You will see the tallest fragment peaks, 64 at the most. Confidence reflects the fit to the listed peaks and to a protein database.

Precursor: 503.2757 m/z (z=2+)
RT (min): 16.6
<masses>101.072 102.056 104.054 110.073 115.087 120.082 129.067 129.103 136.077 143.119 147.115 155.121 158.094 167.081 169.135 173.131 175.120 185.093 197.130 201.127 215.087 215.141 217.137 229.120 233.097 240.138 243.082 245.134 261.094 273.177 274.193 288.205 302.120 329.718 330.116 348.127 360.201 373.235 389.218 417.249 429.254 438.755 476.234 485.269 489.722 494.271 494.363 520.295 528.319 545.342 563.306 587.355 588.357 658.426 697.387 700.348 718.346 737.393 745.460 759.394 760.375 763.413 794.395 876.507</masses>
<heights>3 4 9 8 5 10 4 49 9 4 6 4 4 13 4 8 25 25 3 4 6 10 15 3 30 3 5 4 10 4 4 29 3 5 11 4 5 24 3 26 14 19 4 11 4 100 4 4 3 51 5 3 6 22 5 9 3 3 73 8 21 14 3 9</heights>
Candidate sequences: {"EMSLKEIR": "secure, 99%"}
Mods: none; Theoretical neutral mass: 1004.5325 Da; Precursor mass error: +4.4 ppm; Share of listed intensity explained: 60%; Measured neutral mass: 1004.537 Da
Peaks accounted for:
ion	m/z
a1	102.056
M immonium	104.054
y1-NH3	158.094
y1	175.120
a2	233.097
b2-H2O	243.082
b2	261.094
y4++	273.177
y2	288.205
y5++	329.718
b3-H2O	330.116
b3	348.127
y6++	373.235
y3	417.249
y7++	438.755
parent-H2O++	494.271
y4-NH3	528.319
y4	545.342
y5	658.426
b6-H2O	700.348
b6	718.346
y6	745.460
y7	876.507

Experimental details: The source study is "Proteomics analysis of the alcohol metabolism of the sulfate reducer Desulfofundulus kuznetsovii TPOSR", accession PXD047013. Species of origin: Desulfofundulus sp. TPOSR. Protease: trypsin. Instrument: Orbitrap Exploris 480 (fragmentation by HCD).